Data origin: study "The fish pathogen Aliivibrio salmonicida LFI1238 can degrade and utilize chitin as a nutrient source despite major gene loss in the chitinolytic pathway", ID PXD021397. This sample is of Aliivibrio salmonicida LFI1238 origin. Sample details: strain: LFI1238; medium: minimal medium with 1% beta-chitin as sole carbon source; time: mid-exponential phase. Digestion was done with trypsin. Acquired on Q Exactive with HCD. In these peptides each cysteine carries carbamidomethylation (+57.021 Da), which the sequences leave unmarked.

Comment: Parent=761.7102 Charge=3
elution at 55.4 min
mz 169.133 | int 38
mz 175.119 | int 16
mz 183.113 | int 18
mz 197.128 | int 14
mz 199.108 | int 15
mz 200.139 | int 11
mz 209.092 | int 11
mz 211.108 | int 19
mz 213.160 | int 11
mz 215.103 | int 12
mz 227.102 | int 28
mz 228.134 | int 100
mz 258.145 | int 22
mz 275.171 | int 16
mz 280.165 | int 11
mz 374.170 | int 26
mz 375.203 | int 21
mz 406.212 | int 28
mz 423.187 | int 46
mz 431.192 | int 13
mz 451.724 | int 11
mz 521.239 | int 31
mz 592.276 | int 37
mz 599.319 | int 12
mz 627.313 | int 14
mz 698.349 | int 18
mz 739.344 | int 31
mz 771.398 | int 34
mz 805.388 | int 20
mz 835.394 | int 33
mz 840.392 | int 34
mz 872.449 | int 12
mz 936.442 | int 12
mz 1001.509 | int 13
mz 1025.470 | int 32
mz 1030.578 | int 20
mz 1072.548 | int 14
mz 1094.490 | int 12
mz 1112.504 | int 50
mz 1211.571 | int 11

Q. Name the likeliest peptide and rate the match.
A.
  LNFPEFGPVAVSGQTFADMQK, 0.99

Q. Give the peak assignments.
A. [(228.134, "b2"), (1112.504, "y10"), (169.133, "PV-CO internal"), (592.276, "y5"), (840.392, "y7"), (1025.470, "y9"), (739.344, "y6"), (521.239, "y4"), (406.212, "y3"), (227.102, "PE internal"), (374.170, "FPE internal"), (258.145, "y2-NH3"), (375.203, "b3"), (805.388, "b7"), (211.108, "b2-NH3"), (275.171, "y2"), (199.108, "PE-CO internal"), (627.313, "PEFGPV internal"), (1072.548, "b10"), (197.128, "PV internal"), (431.192, "PEFG internal"), (1001.509, "b9"), (1094.490, "y10-H2O"), (1211.571, "y11"), (209.092, "PE-H2O internal"), (200.139, "a2")]

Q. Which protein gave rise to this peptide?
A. Periplasmic protein involved in polysaccharide export (VSAL_I0277, B6EPI2), residues 147 to 167.

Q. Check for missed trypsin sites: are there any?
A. None were missed.

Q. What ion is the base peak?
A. The signal at m/z 228.134 corresponds to b2, namely the first 2 residues (LN), charge 1+.

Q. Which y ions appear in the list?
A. y2, y3, y4, y5, y6, y7, y9, y10 and y11.